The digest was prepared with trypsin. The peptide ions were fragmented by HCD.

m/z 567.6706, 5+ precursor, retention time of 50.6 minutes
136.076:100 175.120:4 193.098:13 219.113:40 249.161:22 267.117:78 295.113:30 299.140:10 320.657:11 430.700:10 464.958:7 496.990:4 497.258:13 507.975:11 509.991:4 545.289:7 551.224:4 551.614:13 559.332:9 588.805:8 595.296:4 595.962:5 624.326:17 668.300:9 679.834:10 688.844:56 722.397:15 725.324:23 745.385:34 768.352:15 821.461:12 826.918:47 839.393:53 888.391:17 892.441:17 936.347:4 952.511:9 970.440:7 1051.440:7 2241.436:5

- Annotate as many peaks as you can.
  175.120 (y1 +R) | 559.332 (y5) | 722.397 (y6 +Y) | 821.461 (y7 +V) | 952.511 (y8 +M) | 545.289 (y9++ +H) | 588.805 (y10++ +S) | 624.326 (y11++ +A) | 688.844 (y12++ +E) | 745.385 (y13++ +I) | 497.258 (y13+++) | 826.918 (y14++ +Y) | 551.614 (y14+++) | 892.441 (y15++ +M) | 595.296 (y15+++) | 668.300 (b7) | 725.324 (b8 +G) | 888.391 (b9 +Y) | 1051.440 (b10 +Y) | 679.834 (y12-H2O++) | 551.224 (b6-H2O) | 267.117 (internal YM-CO) | 295.113 (internal YM) | 136.076 (Imm-Y)

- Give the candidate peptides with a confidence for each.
  GDHTTGVGYYMYIEASHMVYGQKAR
Confidence: secure, 99%
Lower-ranked matches: n/a

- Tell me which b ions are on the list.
  b7, b8, b9 and b10.

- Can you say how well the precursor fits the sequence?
  The calculated value is m/z 567.6663, and the resulting error is +7.5 ppm.

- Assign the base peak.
  Peak at m/z 136.076, assigned Imm-Y: the immonium ion of tyrosine.

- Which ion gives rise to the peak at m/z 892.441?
  m/z: 892.441 | Ion: y15++ | Description: the last 15 residues (MYIEASHMVYGQKAR), charge 2+